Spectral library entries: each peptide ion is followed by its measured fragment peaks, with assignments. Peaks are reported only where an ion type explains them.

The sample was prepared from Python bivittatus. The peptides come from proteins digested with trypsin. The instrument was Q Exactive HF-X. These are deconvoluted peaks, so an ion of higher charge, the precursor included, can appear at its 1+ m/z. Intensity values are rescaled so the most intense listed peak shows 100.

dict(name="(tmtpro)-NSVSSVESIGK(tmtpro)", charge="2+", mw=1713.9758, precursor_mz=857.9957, ms2=[(305.215, 9, "whole tag"), (419.258, 10, "b(1)"), (451.320, 13, "y(1)"), (506.290, 6, "b(2)"), (508.342, 19, "y(2)"), (577.363, 3, "a(3)"), (605.359, 8, "b(3)"), (621.427, 5, "y(3)"), (692.392, 6, "b(4)"), (708.459, 9, "y(4)"), (761.413, 2, "b(5)-H2O"), (779.423, 6, "b(5)"), (837.501, 9, "y(5)"), (848.991, 4, "prec-H2O++"), (850.498, 2, "a(6)"), (860.482, 3, "b(6)-H2O"), (878.491, 7, "b(6)"), (936.568, 2, "y(6)"), (1007.534, 12, "b(7)"), (1023.605, 5, "y(7)"), (1076.556, 4, "b(8)-H2O"), (1094.567, 9, "b(8)"), (1110.633, 9, "y(8)"), (1179.657, 2, "a(9)"), (1189.641, 7, "b(9)-H2O"), (1207.651, 6, "b(9)"), (1209.702, 2, "y(9)"), (1264.682, 3, "b(10)"), (1296.733, 4, "y(10)"), (1714.989, 100, "prec")])
ID confidence: 0.99